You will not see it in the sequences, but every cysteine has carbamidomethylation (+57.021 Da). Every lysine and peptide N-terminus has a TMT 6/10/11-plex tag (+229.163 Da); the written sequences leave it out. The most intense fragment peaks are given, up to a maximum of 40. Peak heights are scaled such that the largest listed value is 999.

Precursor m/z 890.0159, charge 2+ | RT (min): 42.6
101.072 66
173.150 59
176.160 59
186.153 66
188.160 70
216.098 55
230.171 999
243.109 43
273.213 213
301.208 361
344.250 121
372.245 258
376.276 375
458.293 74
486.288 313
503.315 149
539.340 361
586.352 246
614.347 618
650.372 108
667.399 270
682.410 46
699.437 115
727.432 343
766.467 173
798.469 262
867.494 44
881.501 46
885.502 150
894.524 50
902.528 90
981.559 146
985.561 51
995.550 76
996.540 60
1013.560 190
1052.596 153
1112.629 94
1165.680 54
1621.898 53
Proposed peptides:
1. AANQLASQVQYK, probability 99%
Modified residues: only the fixed ones | Chemical formula: C73[13C]8H133N19[15N]2O23 | Matched intensity: 92% | Bonds covered: 11 of 11 | Protein: Nebulin-related-anchoring protein (Nrap, Q80XB4) | Position in protein: 181-192 | Organism: Mus musculus | Observed mass: 1778.017 Da | Order not shown by the fragments: none
Peak assignments:
101.072 66 imm Q
173.150 59 ?
176.160 59 ?
186.153 66 ?
188.160 70 ?
216.098 55 SQ internal
230.171 999 tag ion
243.109 43 NQ internal
273.213 213 a_1+
301.208 361 b_1+
344.250 121 a_2+
372.245 258 b_2+
376.276 375 y_1+
458.293 74 a_3+
486.288 313 b_3+
503.315 149 ?
539.340 361 y_2+
586.352 246 a_4+
614.347 618 b_4+
650.372 108 y_3-NH3+
667.399 270 y_3+
682.410 46 ?
699.437 115 a_5+
727.432 343 b_5+
766.467 173 y_4+
798.469 262 b_6+
867.494 44 b_7-H2O+
881.501 46 precursor-NH3++
885.502 150 b_7+
894.524 50 y_5+
902.528 90 ?
981.559 146 y_6+
985.561 51 a_8+
995.550 76 b_8-H2O+
996.540 60 b_8-NH3+
1013.560 190 b_8+
1052.596 153 y_7+
1112.629 94 b_9+
1165.680 54 y_8+
1621.898 53 ?

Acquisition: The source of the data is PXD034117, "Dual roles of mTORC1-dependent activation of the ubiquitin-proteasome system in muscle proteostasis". Source species: Mus musculus. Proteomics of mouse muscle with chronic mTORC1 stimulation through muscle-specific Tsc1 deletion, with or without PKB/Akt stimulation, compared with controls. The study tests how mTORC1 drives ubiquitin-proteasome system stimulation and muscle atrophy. Recorded for this sample: material: skeletal muscle. Peptides were generated by digestion with trypsin. The spectra were recorded on Q Exactive HF.